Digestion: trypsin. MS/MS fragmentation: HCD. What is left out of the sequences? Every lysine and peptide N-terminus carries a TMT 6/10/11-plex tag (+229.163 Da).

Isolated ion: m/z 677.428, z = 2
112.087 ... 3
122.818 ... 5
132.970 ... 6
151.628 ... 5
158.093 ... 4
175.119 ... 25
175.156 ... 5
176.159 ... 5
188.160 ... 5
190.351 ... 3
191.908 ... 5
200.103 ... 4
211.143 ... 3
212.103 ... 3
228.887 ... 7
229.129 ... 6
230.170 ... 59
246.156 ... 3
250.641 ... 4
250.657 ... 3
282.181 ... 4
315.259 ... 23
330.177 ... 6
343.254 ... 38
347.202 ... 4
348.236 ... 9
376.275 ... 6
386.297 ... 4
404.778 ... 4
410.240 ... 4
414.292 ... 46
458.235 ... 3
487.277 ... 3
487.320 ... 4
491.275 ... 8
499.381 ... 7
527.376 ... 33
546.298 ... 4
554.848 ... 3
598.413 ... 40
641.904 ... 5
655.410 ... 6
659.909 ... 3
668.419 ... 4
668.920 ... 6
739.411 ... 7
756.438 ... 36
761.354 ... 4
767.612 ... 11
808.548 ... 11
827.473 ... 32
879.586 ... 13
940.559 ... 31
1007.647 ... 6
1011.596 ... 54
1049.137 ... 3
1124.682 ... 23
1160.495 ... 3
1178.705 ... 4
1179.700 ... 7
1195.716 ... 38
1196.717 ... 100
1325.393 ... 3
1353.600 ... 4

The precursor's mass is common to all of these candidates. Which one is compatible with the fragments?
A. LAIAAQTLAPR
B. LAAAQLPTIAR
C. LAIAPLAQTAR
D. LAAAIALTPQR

Best fit: C
Series b and y, matched ions: 9 for A, 6 for B, 15 for C and 5 for D.

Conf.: almost certain, 99%
Identified fragments: 112.087 imm R-17 | 158.093 y1-17 | 175.119 y1 | 200.103 internal AQ | 211.143 internal PL | 229.129 y2-17 | 230.170 cleaved tag | 246.156 y2 | 282.181 internal IAP | 315.259 a1 | 330.177 y3-17 | 343.254 b1 | 347.202 y3 | 386.297 a2 | 410.240 internal PLAQ | 414.292 b2 | 458.235 y4-17 | 499.381 a3 | 527.376 b3 | 546.298 y5 | 598.413 b4 | 668.419 p-18^2+ | 668.920 p-18^2+ 13C | 739.411 y7-17 | 756.438 y7 | 808.548 b6 | 827.473 y8 | 879.586 b7 | 940.559 y9 | 1007.647 b8 | 1011.596 y10